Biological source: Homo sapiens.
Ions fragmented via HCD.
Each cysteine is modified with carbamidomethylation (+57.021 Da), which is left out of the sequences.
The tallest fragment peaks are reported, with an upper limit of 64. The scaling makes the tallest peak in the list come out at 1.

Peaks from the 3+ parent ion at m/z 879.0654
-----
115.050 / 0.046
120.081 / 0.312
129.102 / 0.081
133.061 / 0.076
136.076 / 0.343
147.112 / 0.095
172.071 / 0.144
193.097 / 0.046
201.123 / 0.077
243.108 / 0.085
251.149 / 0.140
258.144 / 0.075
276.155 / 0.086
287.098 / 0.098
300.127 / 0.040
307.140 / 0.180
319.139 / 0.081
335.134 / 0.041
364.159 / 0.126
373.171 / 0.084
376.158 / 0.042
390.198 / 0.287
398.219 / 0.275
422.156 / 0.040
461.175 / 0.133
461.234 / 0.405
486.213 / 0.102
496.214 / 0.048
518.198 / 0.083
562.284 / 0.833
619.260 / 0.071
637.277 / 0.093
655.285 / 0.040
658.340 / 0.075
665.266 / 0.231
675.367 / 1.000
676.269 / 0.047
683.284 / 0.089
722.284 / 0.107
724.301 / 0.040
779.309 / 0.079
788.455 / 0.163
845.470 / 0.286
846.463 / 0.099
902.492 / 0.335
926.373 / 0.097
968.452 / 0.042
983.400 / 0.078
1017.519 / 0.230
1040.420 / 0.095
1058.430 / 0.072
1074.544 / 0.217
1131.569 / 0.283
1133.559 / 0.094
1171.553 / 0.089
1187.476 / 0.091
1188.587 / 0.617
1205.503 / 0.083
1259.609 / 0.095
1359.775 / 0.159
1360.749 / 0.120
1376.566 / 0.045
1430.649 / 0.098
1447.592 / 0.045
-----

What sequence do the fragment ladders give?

At charge 3+, a precursor m/z of 879.0654 gives a neutral mass of 2634.174 Da.

y ladder as read from the C-terminus, with water plus a proton (19.018) as the base:
y1 147.112: +128.094 = K
y2 276.155: +129.043 = E
y3 390.198: +114.043 = N
y4 461.234: +71.036 = A
y5 562.284: +101.050 = T
y6 675.367: +113.083 = L/I
y7 788.455: +113.088 = L/I
y8 845.470: +57.015 = G
y9 902.492: +57.022 = G
y10 1017.519: +115.027 = D
y11 1074.544: +57.025 = G
y12 1131.569: +57.025 = G
y13 1188.587: +57.018 = G
y14 1259.609: +71.022 = A
Spacing between the final y ion and MH+: 1375.57 = a gap, not read here

We read the b series from the N-terminus, starting from a proton (1.007):
b? 115.050: +114.043 = tentatively N, or G + G
b? 172.071: +57.021 = G
b? 335.134: +163.063 = Y
b? 683.284: +348.150 = a gap, not read here
b? 1058.430: +375.146 = a gap, not read here
b? 1205.503: +147.073 = F
b? 1376.566: +171.063 = maybe G + N; order not shown
b? 1447.592: +71.026 = A

These steps get as far as [114.043 Da]GY[348.150 Da][375.146 Da]F[171.063 Da]AGGGDGGLLTANEK, leaving the gaps open. Each L may be isoleucine.

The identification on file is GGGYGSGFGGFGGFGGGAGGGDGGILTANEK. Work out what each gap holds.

114.043 = GG (calculated 114.043)
348.150 = GSGF (calculated 348.143)
375.146 = GGFGG (calculated 375.154)
171.063 = GGG (calculated 171.064)
The peptide's calculated mass is 2634.174 Da.

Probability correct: 99%
Fragment assignments: 115.050 = b2+, 120.081 = imm. F, 129.102 = y1-H2O+, 136.076 = imm. Y, 147.112 = y1+, 172.071 = b3+, 243.108 = internal-GGGA, 258.144 = y2-H2O+, 276.155 = y2+, 287.098 = internal-GGGD, 307.140 = a4+, 319.139 = internal-GFGG, 335.134 = b4+, 373.171 = y3-NH3+, 390.198 = y3+, 461.175 = b6-H2O+, 461.234 = y4+, 518.198 = b7-H2O+, 562.284 = y5+, 655.285 = a8+, 658.340 = y6-NH3+, 665.266 = b8-H2O+, 675.367 = y6+, 683.284 = b8+, 722.284 = b9-H2O+, 779.309 = b10-H2O+, 788.455 = y7+, 845.470 = y8+, 902.492 = y9+, 926.373 = b11-H2O+, 968.452 = y23-NH3++, 983.400 = b12-H2O+, 1017.519 = y10+, 1040.420 = b13-H2O+, 1058.430 = b13+, 1074.544 = y11+, 1131.569 = y12+, 1171.553 = y13-NH3+, 1187.476 = b14-H2O+, 1188.587 = y13+, 1205.503 = b14+, 1259.609 = y14+, 1376.566 = b17+, 1447.592 = b18+